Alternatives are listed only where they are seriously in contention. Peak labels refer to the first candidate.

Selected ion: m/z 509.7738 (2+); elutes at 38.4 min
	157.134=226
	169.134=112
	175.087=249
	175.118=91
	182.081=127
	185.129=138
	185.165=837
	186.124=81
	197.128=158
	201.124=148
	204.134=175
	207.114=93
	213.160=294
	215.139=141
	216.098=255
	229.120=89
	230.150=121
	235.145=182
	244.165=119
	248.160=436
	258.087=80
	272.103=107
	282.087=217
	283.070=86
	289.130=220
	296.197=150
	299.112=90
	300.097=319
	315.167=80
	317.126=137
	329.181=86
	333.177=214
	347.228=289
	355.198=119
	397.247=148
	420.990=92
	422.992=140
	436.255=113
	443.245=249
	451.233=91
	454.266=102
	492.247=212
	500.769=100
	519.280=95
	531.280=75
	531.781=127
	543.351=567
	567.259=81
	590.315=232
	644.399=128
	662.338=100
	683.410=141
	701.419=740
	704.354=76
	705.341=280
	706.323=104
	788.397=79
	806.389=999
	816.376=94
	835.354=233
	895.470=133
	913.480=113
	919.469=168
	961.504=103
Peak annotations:
* 204.134 = y2
* 333.177 = y3
* 519.280 = y5
* 590.315 = y6
* 705.341 = y7
* 806.389 = y8
* 919.469 = y9
* 213.160 = b2
* 186.124 = y2-H2O
* 315.167 = y3-H2O
* 451.233 = y9-H2O 2+
* 296.197 = b3-H2O
* 185.165 = a2
* 500.769 = precursor-H2O 2+
Possible peptides:
  VLTDASVEGK (prob. 99%)
Modified residues: none | Calculated monoisotopic mass: 1017.5342 Da | Error: -1.2 ppm | Matched intensity: 31% | Bonds covered: 7 of 9 | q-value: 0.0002 | Protein: DNA-directed RNA polymerase subunit beta' (rpoC, O67763) | Protein's organism: Aquifex aeolicus

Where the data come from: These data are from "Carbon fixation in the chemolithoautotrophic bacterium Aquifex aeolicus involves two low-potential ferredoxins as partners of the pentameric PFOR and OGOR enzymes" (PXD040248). Biological source: Aquifex aeolicus. Sample conditions: strain: VF5; material: cells; medium: SME mineral medium with thiosulfate under H2/CO2; time: late exponential phase; extract: total protein extract (5% SDS), S-Trap digestion. Protease for the digest: trypsin. Acquired on Q Exactive with HCD.